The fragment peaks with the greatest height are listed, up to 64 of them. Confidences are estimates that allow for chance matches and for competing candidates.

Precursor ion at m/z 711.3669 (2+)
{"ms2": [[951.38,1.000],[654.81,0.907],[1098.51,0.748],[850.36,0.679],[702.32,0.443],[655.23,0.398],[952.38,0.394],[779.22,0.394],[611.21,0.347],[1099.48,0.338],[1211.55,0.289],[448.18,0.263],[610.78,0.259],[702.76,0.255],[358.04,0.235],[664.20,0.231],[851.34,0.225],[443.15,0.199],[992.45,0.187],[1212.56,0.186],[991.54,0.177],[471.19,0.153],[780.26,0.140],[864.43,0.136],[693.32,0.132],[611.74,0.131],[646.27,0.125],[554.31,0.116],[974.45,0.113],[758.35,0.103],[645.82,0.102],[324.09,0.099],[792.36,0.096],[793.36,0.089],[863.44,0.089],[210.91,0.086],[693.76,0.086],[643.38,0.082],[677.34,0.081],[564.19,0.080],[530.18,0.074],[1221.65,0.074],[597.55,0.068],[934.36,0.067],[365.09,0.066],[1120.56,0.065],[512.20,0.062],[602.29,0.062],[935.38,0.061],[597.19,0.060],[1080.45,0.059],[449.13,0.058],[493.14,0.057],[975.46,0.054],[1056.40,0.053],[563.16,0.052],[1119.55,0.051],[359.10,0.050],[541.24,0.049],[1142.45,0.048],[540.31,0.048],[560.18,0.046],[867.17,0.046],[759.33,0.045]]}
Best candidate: LPLFTADTDSVSR, 0.99
PTMs: none
Chemical formula: C62H100N16O22
Theoretical neutral mass: 1420.7198 Da
Error: -0.4 ppm
Explained intensity: 67%
Bonds covered: 9 of 12
Residues the ladder does not order: S10-R13
Fragment assignments: {"b3": 324.09, "a4": 443.15, "y4": 448.18, "y4 isotope": 449.13, "b4": 471.19, "b5-H2O": 554.31, "y5": 563.16, "y11-H2O 2+": 597.19, "b6": 643.38, "y12-H2O 2+": 645.82, "y6-H2O": 646.27, "y12 2+": 654.81, "y6": 664.20, "precursor-H2O 2+": 702.32, "b7": 758.35, "b7 isotope": 759.33, "y7": 779.22, "y7 isotope": 780.26, "y8": 850.36, "y8 isotope": 851.34, "y9-NH3": 934.36, "y9": 951.38, "y9 isotope": 952.38, "b9": 974.45, "b9 isotope": 975.46, "y10-H2O": 1080.45, "y10": 1098.51, "y10 isotope": 1099.48, "b11-H2O": 1142.45, "y11": 1211.55, "y11 isotope": 1212.56}

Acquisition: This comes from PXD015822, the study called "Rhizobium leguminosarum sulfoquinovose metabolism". The biological source of the sample is Rhizobium cf. leguminosarum. Sample details: material: whole cell lysate; treatment: sulfoquinovose. Enzyme: trypsin. Measured on LTQ Orbitrap Elite (CID). Fragment tolerance: 0.5 m/z.